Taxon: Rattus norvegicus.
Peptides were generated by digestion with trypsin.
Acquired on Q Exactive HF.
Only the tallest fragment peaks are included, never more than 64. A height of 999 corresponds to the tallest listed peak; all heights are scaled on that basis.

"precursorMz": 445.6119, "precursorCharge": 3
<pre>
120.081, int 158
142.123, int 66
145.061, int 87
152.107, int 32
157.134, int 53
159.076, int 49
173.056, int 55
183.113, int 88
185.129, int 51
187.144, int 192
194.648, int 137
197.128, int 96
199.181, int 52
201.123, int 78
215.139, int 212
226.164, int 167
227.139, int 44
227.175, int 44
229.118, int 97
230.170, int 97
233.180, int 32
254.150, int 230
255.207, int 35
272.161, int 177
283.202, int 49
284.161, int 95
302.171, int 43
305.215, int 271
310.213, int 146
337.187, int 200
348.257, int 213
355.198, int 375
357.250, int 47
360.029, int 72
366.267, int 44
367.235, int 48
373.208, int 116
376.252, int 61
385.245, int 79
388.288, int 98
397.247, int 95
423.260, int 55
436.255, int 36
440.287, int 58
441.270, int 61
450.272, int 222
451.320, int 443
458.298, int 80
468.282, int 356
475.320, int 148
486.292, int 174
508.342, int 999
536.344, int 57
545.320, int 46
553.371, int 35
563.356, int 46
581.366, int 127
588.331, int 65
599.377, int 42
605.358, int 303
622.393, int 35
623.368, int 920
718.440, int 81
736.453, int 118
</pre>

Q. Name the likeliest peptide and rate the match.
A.
- LTLSALLDGK[TMTpro] (confident, 99%)

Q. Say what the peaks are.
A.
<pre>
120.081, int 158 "?"
142.123, int 66 "?"
145.061, int 87 "internal DG-CO"
152.107, int 32 "?"
157.134, int 53 "internal AL-CO"
159.076, int 49 "internal SA"
173.056, int 55 "internal DG"
183.113, int 88 "internal LS-H2O"
185.129, int 51 "internal AL"
187.144, int 192 "a(2)"
194.648, int 137 "?"
197.128, int 96 "b(2)-H2O"
199.181, int 52 "internal LL-CO"
201.123, int 78 "internal LS"
215.139, int 212 "b(2)"
226.164, int 167 "y(1)(2+)"
227.139, int 44 "?"
227.175, int 44 "internal LL"
229.118, int 97 "internal LD"
230.170, int 97 "?"
233.180, int 32 "?"
254.150, int 230 "internal LSA-H2O"
255.207, int 35 "?"
272.161, int 177 "internal LSA"
283.202, int 49 "?"
284.161, int 95 "internal TLS-H2O"
302.171, int 43 "internal TLS"
305.215, int 271 "whole tag"
310.213, int 146 "b(3)-H2O"
337.187, int 200 "?"
348.257, int 213 "?"
355.198, int 375 "?"
357.250, int 47 "?"
360.029, int 72 "?"
366.267, int 44 "?"
367.235, int 48 "?"
373.208, int 116 "internal TLSA"
376.252, int 61 "?"
385.245, int 79 "internal LSAL"
388.288, int 98 "?"
397.247, int 95 "b(4)-H2O"
423.260, int 55 "?"
436.255, int 36 "?"
440.287, int 58 "?"
441.270, int 61 "?"
450.272, int 222 "?"
451.320, int 443 "y(1)"
458.298, int 80 "a(5)"
468.282, int 356 "b(5)-H2O"
475.320, int 148 "?"
486.292, int 174 "b(5)"
508.342, int 999 "y(2)"
536.344, int 57 "?"
545.320, int 46 "?"
553.371, int 35 "?"
563.356, int 46 "?"
581.366, int 127 "b(6)-H2O"
588.331, int 65 "?"
599.377, int 42 "b(6)"
605.358, int 303 "y(3)-H2O"
622.393, int 35 "?"
623.368, int 920 "y(3)"
718.440, int 81 "y(4)-H2O"
736.453, int 118 "y(4)"
</pre>